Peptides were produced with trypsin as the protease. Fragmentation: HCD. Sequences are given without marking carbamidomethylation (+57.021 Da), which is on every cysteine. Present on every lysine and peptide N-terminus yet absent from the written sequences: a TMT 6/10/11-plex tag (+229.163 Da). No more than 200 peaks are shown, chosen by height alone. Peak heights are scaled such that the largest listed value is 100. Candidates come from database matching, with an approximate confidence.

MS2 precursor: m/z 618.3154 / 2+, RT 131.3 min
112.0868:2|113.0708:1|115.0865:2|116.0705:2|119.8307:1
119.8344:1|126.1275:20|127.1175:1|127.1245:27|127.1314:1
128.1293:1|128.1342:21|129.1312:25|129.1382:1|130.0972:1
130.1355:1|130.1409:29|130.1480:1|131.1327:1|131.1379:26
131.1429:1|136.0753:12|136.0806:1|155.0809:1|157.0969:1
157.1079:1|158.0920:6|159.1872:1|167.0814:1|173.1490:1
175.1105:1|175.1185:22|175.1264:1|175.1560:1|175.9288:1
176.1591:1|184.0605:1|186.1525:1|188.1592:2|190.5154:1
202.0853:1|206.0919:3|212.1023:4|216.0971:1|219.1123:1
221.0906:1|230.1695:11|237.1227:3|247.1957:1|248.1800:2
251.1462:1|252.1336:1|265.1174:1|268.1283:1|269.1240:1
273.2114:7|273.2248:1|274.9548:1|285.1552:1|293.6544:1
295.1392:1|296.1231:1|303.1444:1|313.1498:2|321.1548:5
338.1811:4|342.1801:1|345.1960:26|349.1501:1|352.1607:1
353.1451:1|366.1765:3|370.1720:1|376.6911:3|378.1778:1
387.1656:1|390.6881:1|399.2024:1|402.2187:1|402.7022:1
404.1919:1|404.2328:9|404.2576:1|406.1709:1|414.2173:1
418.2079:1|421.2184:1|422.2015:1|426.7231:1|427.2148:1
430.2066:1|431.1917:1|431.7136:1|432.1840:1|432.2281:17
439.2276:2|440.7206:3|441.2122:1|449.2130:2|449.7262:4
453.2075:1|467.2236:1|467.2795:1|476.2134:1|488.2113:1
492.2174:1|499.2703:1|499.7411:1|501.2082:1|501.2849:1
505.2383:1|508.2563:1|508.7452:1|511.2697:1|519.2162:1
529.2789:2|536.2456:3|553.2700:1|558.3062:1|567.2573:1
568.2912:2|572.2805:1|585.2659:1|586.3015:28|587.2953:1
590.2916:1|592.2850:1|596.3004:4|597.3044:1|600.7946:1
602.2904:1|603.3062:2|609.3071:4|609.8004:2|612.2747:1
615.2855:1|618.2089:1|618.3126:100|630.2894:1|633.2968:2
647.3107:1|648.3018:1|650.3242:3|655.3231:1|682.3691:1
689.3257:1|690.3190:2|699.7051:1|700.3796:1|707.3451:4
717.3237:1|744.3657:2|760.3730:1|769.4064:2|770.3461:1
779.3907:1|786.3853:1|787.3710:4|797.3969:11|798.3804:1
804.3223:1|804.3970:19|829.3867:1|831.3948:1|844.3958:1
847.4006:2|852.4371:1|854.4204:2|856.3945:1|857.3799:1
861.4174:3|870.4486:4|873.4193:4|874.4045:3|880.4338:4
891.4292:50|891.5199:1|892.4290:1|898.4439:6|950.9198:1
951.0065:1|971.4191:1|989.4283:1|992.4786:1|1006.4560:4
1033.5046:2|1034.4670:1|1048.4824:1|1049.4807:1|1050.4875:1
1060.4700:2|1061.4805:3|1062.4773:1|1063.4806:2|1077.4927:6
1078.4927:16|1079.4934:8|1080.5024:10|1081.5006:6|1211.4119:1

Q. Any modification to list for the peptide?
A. No reportable modification.

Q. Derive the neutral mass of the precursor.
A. (m/z − 1.00728) × 2 = 1234.616 Da.

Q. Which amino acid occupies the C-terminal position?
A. R = arginine.

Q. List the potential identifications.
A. DSPGPNTYR
Chance of being right: 99%

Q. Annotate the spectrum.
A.
- 112.0868: imm. R-17
- 126.1275: tag reporter
- 127.1245: tag reporter
- 127.1314: tag reporter
- 128.1293: tag reporter
- 128.1342: tag reporter
- 129.1312: tag reporter
- 129.1382: tag reporter
- 130.1355: tag reporter
- 130.1409: tag reporter
- 130.1480: tag reporter
- 131.1327: tag reporter
- 131.1379: tag reporter
- 131.1429: tag reporter
- 136.0753: imm. Y
- 155.0809: int PG
- 157.1079: y1-18
- 158.0920: y1-17
- 175.1185: y1
- 212.1023: int PN
- 216.0971: int NT
- 230.1695: tag ion
- 237.1227: int TY-28
- 252.1336: int PGP
- 265.1174: int TY
- 269.1240: int GPN
- 295.1392: int PNT-18
- 313.1498: int PNT
- 321.1548: y2-17
- 338.1811: y2
- 345.1960: b1
- 366.1765: int PGPN
- 370.1720: int GPNT
- 402.7022: y7^2
- 404.2328: a2
- 414.2173: b2-18
- 421.2184: y3-18
- 422.2015: y3-17
- 432.2281: b2
- 439.2276: y3
- 467.2236: int PGPNT
- 476.2134: int PNTY
- 501.2849: a3
- 511.2697: b3-18
- 529.2789: b3
- 536.2456: y4-17
- 553.2700: y4
- 558.3062: a4
- 568.2912: b4-18
- 586.3015: b4
- 609.3071: parent-18^2
- 609.8004: parent-17^2
- 618.3126: parent^2
- 630.2894: int PGPNTY
- 633.2968: y5-17
- 650.3242: y5
- 690.3190: y6-17
- 707.3451: y6
- 769.4064: a6
- 779.3907: b6-18
- 786.3853: y7-18
- 787.3710: y7-17
- 797.3969: b6
- 804.3970: y7
- 870.4486: a7
- 873.4193: y8-18
- 874.4045: y8-17
- 880.4338: b7-18
- 891.4292: y8
- 892.4290: y8 M+1
- 898.4439: b7

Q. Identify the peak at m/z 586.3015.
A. The ion at m/z 586.3015 is b4, corresponding to the first 4 residues (DSPG), charge 1+.

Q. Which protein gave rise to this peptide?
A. Uncharacterized protein (CHLRE_06g261900v5, A8HXB8), residues 150 to 158.

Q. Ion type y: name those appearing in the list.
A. y1, y2, y3, y4, y5, y6, y7 and y8.

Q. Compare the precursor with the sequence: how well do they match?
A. m/z (calc) = 618.3145; error = +1.4 ppm.